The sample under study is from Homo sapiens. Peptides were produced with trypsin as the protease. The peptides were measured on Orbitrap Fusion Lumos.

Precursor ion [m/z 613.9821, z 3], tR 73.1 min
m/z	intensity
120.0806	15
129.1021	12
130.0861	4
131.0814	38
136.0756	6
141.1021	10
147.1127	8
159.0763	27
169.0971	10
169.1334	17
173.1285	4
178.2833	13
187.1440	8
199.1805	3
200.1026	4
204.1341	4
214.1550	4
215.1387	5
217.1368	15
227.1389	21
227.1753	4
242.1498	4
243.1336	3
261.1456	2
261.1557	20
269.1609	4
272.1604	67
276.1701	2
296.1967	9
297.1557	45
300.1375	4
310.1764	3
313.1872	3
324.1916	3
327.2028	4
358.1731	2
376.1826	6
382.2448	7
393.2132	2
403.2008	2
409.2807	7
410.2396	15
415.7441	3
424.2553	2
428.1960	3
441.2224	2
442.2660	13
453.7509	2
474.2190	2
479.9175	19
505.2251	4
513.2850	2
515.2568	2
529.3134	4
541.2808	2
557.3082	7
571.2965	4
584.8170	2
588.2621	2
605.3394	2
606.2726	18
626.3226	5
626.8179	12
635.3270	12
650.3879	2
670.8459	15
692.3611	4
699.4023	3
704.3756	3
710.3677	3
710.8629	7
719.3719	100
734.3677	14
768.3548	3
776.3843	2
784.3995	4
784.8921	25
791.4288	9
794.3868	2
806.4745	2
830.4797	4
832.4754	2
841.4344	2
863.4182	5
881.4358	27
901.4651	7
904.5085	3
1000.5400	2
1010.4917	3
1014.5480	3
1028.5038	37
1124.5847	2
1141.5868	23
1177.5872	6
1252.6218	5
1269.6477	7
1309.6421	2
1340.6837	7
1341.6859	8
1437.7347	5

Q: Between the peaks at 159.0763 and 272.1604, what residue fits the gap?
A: That is a gap of 113.0841, so it matches leucine or isoleucine (L/I) (residue mass 113.0841).

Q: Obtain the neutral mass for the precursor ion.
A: Neutral mass = 3 × (m/z − 1.00728) = 1838.924 Da.

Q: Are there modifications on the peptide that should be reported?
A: Nope.

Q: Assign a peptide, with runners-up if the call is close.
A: SALMPAQLFFKTEDGGK - secure, 99%

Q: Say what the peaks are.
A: 147.1127 = y1, 204.1341 = y2, 261.1557 = y3, 131.0814 = y3^2+, 376.1826 = y4, 505.2251 = y5, 606.2726 = y6, 734.3677 = y7, 881.4358 = y8, 441.2224 = y8^2+, 1028.5038 = y9, 1141.5868 = y10, 1269.6477 = y11, 635.3270 = y11^2+, 1340.6837 = y12, 670.8459 = y12^2+, 1437.7347 = y13, 719.3719 = y13^2+, 784.8921 = y14^2+, 841.4344 = y15^2+, 159.0763 = b2, 272.1604 = b3, 403.2008 = b4, 571.2965 = b6, 129.1021 = y1-H2O, 130.0861 = y1-NH3, 358.1731 = y4-H2O, 588.2621 = y6-H2O, 863.4182 = y8-H2O, 1010.4917 = y9-H2O, 1252.6218 = y11-NH3, 626.3226 = y11-H2O^2+, 626.8179 = y11-NH3^2+, 710.3677 = y13-H2O^2+, 710.8629 = y13-NH3^2+, 776.3843 = y14-NH3^2+, 141.1021 = int. PA-CO, 169.0971 = int. PA, 200.1026 = int. AQ, 214.1550 = int. QL-CO, 242.1498 = int. QL, 276.1701 = int. FK, 297.1557 = int. PAQ, 300.1375 = int. MPA, 313.1872 = int. AQL, 410.2396 = int. PAQL, 428.1960 = int. MPAQ, 474.2190 = int. KTED, 557.3082 = int. PAQLF, 704.3756 = int. PAQLFF, 120.0806 = imm. F, 1341.6859 = y12 13C

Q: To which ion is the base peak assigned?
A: m/z 719.3719 is identified as y13^2+, representing the last 13 residues (PAQLFFKTEDGGK), charge 2+.

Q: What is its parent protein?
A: Phosphatidylinositol 3-kinase catalytic subunit type 3 (PIK3C3, Q8NEB9), residues 614 to 630.